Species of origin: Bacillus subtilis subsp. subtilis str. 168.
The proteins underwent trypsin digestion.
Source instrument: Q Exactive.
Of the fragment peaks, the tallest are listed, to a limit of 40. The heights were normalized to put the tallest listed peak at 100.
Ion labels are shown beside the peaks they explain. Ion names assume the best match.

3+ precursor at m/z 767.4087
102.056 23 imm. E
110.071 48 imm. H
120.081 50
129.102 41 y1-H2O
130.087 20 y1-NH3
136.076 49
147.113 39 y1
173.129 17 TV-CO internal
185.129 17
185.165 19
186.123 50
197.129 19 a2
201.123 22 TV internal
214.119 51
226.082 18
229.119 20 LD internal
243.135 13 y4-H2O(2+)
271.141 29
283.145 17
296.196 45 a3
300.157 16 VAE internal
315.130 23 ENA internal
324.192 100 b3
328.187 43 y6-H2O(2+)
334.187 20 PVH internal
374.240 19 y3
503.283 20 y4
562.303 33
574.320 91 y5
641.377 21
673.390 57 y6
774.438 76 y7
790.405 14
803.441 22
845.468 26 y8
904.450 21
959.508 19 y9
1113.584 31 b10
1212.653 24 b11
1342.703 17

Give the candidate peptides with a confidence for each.
[Gln->pyro-Glu]-QLVLDPVHIDVENATVAENIK
Assignment confidence: 99%

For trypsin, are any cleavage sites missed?
No missed sites.

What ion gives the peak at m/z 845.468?
mz=845.468; ion=y8; description=the last 8 residues (ATVAENIK), charge 1+